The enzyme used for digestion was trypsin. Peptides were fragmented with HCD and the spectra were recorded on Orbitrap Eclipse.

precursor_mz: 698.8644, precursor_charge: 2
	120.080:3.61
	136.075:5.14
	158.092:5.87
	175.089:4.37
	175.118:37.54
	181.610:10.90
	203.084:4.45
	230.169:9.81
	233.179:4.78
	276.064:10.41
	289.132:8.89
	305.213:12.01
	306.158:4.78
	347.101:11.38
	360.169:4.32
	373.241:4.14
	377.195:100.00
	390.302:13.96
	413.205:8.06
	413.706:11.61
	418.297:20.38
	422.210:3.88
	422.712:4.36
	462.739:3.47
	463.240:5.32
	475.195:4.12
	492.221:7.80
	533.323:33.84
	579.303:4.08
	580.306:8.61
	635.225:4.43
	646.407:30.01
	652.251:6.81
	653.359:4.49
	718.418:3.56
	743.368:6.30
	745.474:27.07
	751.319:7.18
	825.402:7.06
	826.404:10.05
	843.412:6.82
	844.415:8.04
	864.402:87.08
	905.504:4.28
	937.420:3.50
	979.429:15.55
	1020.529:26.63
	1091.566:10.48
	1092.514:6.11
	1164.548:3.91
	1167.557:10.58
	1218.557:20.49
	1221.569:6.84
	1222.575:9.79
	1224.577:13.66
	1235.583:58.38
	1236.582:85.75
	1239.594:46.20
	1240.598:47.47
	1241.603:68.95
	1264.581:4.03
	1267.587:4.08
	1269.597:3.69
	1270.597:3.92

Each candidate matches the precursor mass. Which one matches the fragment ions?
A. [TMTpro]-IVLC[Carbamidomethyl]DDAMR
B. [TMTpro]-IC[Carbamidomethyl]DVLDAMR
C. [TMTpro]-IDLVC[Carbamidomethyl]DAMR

C
Compare the matched b and y ions: 9 for A, 9 for B and 15 for C.

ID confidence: 99%
Explained peaks: 175.118 is y1 | 306.158 is y2 | 377.195 is y3 | 492.221 is y4 | 652.251 is y5 | 751.319 is y6 | 864.402 is y7 | 979.429 is y8 | 418.297 is b1 | 533.323 is b2 | 646.407 is b3 | 745.474 is b4 | 905.504 is b5 | 1020.529 is b6 | 1091.566 is b7 | 158.092 is y1-NH3 | 289.132 is y2-NH3 | 360.169 is y3-NH3 | 475.195 is y4-NH3 | 635.225 is y5-NH3 | 390.302 is a1 | 175.089 is internal AM-CO | 203.084 is internal AM | 276.064 is internal C[Carbamidomethyl]D | 347.101 is internal C[Carbamidomethyl]DA | 305.213 is whole tag